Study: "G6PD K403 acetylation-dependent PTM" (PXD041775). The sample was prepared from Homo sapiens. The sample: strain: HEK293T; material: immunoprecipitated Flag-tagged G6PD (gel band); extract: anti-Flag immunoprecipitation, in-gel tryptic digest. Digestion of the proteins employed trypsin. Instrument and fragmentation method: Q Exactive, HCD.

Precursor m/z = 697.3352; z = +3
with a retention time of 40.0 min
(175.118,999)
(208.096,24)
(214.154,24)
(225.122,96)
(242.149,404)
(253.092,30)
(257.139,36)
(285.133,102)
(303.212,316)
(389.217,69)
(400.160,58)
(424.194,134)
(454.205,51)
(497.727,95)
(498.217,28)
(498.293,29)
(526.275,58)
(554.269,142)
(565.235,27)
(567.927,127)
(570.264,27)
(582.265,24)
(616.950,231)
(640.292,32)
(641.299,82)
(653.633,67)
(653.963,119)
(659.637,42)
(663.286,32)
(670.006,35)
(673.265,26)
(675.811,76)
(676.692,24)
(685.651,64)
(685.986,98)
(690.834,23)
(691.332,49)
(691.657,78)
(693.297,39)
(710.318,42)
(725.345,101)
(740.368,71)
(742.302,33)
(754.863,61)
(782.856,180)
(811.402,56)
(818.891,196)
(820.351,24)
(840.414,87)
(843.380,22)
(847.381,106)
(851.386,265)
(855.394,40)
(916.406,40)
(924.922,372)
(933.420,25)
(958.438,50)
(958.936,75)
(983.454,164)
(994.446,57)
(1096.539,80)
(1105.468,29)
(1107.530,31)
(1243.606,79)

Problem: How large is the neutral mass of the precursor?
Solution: 2088.984 Da, from (m/z − 1.00728) × 3.

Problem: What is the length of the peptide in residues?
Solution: The peptide is 17 residues long.

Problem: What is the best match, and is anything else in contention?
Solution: LQFHDVAGDIFHQQC[Trioxidation]KR
Probability correct: 90%
Competing matches: nothing close

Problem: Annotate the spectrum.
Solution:
| m/z | ion |
|---|---|
| 175.118 | y1 |
| 214.154 | a2 |
| 225.122 | b2-17 |
| 242.149 | b2 |
| 253.092 | HD internal |
| 257.139 | FH-28 internal |
| 285.133 | FH internal |
| 303.212 | y2 |
| 389.217 | b3 |
| 400.160 | FHD internal |
| 424.194 | y6^2 |
| 454.205 | y3 |
| 497.727 | y7^2 |
| 526.275 | b4 |
| 554.269 | y8^2 |
| 565.235 | y4-17 |
| 567.927 | y14^3 |
| 582.265 | y4 |
| 616.950 | y15^3 |
| 640.292 | y10^2 |
| 641.299 | b5 |
| 659.637 | y16^3 |
| 675.811 | y11^2 |
| 690.834 | b12^2 |
| 691.332 | prec-18^3 |
| 691.657 | prec-17^3 |
| 693.297 | y5-17 |
| 710.318 | y5 |
| 725.345 | y12^2 |
| 740.368 | b6 |
| 754.863 | b13^2 |
| 782.856 | y13^2 |
| 811.402 | b7 |
| 818.891 | b14^2 |
| 847.381 | y6 |
| 851.386 | y14^2 |
| 916.406 | y15-17^2 |
| 924.922 | y15^2 |
| 958.438 | b16^2 |
| 958.936 | b16^2 isotope |
| 983.454 | b9 |
| 994.446 | y7 |
| 1096.539 | b10 |
| 1107.530 | y8 |
| 1243.606 | b11 |